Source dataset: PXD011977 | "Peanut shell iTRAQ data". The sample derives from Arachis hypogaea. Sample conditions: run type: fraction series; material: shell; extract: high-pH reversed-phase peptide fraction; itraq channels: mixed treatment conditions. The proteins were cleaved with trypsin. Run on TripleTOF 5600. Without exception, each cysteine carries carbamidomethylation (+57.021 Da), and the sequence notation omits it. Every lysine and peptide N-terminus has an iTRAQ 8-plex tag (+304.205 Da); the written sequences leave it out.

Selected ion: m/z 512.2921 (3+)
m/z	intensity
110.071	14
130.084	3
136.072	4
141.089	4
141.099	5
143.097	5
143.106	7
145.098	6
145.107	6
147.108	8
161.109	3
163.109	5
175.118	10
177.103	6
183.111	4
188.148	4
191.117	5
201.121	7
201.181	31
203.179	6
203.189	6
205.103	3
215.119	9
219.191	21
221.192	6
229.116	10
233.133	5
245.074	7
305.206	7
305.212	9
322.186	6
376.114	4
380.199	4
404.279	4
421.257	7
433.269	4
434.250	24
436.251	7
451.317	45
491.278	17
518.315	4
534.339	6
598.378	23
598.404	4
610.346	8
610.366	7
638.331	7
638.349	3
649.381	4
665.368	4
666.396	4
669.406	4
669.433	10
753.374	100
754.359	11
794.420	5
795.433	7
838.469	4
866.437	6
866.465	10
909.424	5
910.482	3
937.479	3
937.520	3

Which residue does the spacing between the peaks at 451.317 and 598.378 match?
Observed 147.061, residue mass 147.068, matched to phenylalanine (F).

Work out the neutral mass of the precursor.
The expression (m/z − 1.00728) × 3 evaluates to 1533.854 Da.

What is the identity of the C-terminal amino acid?
Lysine (K).

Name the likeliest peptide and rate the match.
EGFDIAFK - firm

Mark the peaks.
305.212: intact tag, 434.250: b(1), 451.317: y(1), 491.278: b(2), 598.378: y(2), 610.346: a(3), 638.349: b(3), 669.433: y(3), 753.374: b(4), 866.465: b(5), 937.479: b(6)